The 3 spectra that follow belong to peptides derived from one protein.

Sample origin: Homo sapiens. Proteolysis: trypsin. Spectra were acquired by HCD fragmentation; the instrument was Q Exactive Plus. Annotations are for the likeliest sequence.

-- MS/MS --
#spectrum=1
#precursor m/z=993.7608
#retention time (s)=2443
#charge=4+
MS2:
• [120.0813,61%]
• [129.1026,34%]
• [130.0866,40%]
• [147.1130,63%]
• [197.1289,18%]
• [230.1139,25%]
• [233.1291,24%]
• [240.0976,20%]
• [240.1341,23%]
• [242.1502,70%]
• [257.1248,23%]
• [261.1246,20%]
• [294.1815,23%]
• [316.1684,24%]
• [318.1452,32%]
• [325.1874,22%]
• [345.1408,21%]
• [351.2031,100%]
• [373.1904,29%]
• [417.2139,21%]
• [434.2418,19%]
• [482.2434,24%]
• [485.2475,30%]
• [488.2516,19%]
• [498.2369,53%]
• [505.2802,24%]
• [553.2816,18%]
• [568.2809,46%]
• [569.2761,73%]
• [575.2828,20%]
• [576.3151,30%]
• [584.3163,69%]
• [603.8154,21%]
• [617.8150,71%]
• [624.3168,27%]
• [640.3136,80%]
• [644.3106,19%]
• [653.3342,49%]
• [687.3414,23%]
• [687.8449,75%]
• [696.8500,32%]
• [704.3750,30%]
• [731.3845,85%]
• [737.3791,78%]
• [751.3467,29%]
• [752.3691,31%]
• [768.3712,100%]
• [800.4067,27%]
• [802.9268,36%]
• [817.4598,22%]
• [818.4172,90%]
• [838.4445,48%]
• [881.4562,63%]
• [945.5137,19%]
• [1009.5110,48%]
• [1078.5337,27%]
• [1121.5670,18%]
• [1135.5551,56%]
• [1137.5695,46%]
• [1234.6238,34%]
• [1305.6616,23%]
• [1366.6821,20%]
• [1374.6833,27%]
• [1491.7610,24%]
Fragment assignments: {"immonium F": 120.0813, "y1-H2O": 129.1026, "y1-NH3": 130.0866, "y1": 147.1130, "TQ internal": 230.1139, "PY-CO internal": 233.1291, "LQ internal": 242.1502, "QQ internal": 257.1248, "PY internal": 261.1246, "y2": 294.1815, "LAM internal": 316.1684, "PYG internal": 318.1452, "TGGE internal": 345.1408, "y3": 351.2031, "MLQ internal": 373.1904, "PYGV internal": 417.2139, "y4-CH4SO": 434.2418, "b4": 485.2475, "PYGVA internal": 488.2516, "y4": 498.2369, "y5-CH4SO": 505.2802, "b10^2": 568.2809, "y5": 569.2761, "PYGVAS internal": 575.2828, "y6-CH4SO": 576.3151, "b5": 584.3163, "b11^2": 617.8150, "y6": 640.3136, "b12^2": 653.3342, "b13-H2O^2": 687.8449, "b13^2": 696.8500, "y7-CH4SO": 704.3750, "b6": 731.3845, "b14-H2O^2": 737.3791, "y7-NH3": 751.3467, "y7": 768.3712, "b7-H2O": 800.4067, "b15^2": 802.9268, "y8-CH4SO": 817.4598, "b7": 818.4172, "b16^2": 838.4445, "y8": 881.4562, "y9-CH4SO": 945.5137, "y9": 1009.5110, "b9": 1078.5337, "b10": 1135.5551, "y10": 1137.5695, "b11": 1234.6238, "b12": 1305.6616, "y12": 1366.6821, "b13-H2O": 1374.6833, "b14": 1491.7610}
Sequences that fit:
1) DRNVVFSPYGVASVLAMLQLTTGGETQQQIQAAM(+15.99)GFK [99%]

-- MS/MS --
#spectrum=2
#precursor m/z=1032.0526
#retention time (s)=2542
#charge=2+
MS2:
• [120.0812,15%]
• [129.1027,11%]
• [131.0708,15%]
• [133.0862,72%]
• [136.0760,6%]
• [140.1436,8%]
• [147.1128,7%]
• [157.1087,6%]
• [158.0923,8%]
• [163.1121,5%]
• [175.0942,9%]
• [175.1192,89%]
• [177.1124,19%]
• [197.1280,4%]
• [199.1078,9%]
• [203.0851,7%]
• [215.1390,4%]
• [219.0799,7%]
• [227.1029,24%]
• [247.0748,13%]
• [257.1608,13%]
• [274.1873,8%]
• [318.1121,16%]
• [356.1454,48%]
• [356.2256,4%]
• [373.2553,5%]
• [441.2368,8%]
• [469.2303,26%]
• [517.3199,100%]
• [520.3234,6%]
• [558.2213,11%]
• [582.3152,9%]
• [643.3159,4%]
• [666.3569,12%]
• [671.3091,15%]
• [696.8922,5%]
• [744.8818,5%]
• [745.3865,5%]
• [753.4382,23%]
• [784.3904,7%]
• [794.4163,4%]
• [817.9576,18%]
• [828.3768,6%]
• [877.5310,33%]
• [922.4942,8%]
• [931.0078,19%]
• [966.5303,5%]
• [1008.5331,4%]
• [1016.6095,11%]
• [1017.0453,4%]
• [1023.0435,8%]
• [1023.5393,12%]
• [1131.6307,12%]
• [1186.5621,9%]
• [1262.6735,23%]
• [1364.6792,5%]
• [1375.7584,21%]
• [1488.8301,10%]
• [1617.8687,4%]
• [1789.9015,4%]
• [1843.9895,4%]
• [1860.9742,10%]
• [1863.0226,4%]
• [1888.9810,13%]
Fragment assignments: {"immonium F": 120.0812, "y1-H2O": 157.1087, "y1-NH3": 158.0923, "y1": 175.1192, "PE-CO internal": 199.1078, "b2": 203.0851, "MD-CO internal": 219.0799, "PE internal": 227.1029, "MD internal": 247.0748, "y2-NH3": 257.1608, "y2": 274.1873, "PEE internal": 356.1454, "y3-NH3": 356.2256, "y3": 373.2553, "PEEI internal": 469.2303, "y8^2": 517.3199, "y4": 520.3234, "b5": 558.2213, "PEEII internal": 582.3152, "a6": 643.3159, "b6": 671.3091, "y11^2": 696.8922, "y12^2": 753.4382, "b7": 784.3904, "y13^2": 817.9576, "y7": 877.5310, "y15-NH3^2": 922.4942, "y15^2": 931.0078, "y16^2": 966.5303, "y8-NH3": 1016.6095, "precursor-H2O^2": 1023.0435, "precursor-NH3^2": 1023.5393, "y9-NH3": 1131.6307, "b10": 1186.5621, "y10-NH3": 1262.6735, "y11-NH3": 1375.7584, "y12-NH3": 1488.8301, "y13-NH3": 1617.8687, "b15": 1789.9015, "y15-NH3": 1843.9895, "a16": 1860.9742, "b16": 1888.9810}
Sequences that fit:
1) MAPEEIIMDRPFLFVVR [90%]

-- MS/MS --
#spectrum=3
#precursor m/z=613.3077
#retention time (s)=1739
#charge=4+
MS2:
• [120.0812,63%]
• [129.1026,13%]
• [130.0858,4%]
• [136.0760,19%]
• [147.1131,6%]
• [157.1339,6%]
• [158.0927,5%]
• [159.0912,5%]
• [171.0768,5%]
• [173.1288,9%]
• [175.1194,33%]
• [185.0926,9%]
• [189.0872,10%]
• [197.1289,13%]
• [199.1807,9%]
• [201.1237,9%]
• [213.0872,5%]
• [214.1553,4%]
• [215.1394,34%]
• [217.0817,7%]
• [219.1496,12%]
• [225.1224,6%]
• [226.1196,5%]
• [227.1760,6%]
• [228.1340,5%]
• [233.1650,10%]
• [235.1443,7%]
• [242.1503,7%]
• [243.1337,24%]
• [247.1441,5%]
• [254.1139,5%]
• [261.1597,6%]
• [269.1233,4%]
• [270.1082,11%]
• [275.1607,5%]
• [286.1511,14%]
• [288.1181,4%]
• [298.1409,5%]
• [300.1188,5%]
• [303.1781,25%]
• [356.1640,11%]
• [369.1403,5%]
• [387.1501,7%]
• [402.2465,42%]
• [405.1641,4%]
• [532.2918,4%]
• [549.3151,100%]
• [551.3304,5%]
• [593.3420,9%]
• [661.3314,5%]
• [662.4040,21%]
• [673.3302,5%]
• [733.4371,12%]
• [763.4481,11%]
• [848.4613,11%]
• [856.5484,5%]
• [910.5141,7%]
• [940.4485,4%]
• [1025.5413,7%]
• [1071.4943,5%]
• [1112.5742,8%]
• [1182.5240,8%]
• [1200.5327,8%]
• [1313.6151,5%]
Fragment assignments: {"immonium F": 120.0812, "y1-NH3": 158.0927, "immonium W": 159.0912, "ST-H2O internal": 171.0768, "IS-CO internal": 173.1288, "y1": 175.1194, "ST internal": 189.0872, "IS internal": 201.1237, "a2": 215.1394, "TD internal": 217.0817, "FV-CO internal": 219.1496, "b2-H2O": 225.1224, "VQ internal": 228.1340, "IF-CO internal": 233.1650, "b2": 243.1337, "FV internal": 247.1441, "IF internal": 261.1597, "TDA-H2O internal": 270.1082, "y4^2": 275.1607, "y2-NH3": 286.1511, "TDA internal": 288.1181, "y2": 303.1781, "b3-H2O": 356.1640, "y3": 402.2465, "STTD internal": 405.1641, "y4-NH3": 532.2918, "y4": 549.3151, "y5": 662.4040, "y6": 733.4371, "y7": 848.4613, "b9": 1071.4943, "b10-H2O": 1182.5240, "b10": 1200.5327, "b11": 1313.6151}
Sequences that fit:
1) ELMGPWNKDEISTTDAIFVQR [99%]

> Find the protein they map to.
Plasminogen activator inhibitor 1 (SERPINE1, P05121).

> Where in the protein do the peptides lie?
DRNVVFSPYGVASVLAMLQLTTGGETQQQIQAAMGFK (52-88), ELMGPWNKDEISTTDAIFVQR (104-124), MAPEEIIMDRPFLFVVR (370-386).

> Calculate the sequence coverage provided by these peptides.
The coverage comes to 75 of 402 residues, or 19%.